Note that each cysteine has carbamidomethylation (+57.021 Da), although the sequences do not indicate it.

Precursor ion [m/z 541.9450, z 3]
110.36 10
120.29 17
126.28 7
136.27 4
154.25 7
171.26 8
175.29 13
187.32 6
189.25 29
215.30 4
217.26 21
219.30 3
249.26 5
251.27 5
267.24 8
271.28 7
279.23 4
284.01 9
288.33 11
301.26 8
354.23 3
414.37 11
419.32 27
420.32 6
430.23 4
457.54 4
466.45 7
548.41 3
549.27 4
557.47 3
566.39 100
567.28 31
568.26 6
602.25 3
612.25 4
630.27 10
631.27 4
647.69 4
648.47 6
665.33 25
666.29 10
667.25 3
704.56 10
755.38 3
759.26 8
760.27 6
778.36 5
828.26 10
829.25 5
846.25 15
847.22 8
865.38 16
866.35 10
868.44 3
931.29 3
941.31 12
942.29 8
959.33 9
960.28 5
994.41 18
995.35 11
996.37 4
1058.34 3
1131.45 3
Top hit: SELYHESLVFMLR
Confidence in the match: 99%
PTMs: none
Molecular formula: C74H114N18O21S
Mass error: +0.3 ppm
Explained intensity: 67%
Protein: Integrator complex subunit 1 (IntS1, Q9W1C5)
Order taken from the database: S1-E2, L3-Y4
Fragment annotation: y1 175.29, y2 288.33, y3 419.32, y4++ 284.01, y5 665.33, y6 778.36, y7 865.38, y8 994.41, y9 1131.45, y11++ 704.56, b2 217.26, b5 630.27, b6 759.26, b7 846.25, b8 959.33, b9 1058.34, y4-NH3 549.27, b5-H2O 612.25, b7-H2O 828.26, a2 189.25, y4 or y9++ 566.39, imm. F 120.29, y3 iso1 420.32, b5 iso1 631.27, y5 iso1 666.29, b7-H2O iso1 829.25, b7 iso1 847.22, y7 iso1 866.35, b8 iso1 960.28, y8 iso1 995.35

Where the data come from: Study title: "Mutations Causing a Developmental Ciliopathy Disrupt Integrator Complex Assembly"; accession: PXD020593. The study's record names Drosophila melanogaster and Homo sapiens. The sample was digested using trypsin. These spectra were measured on Orbitrap Fusion. MS2 resolution: low (0.5 m/z tolerance).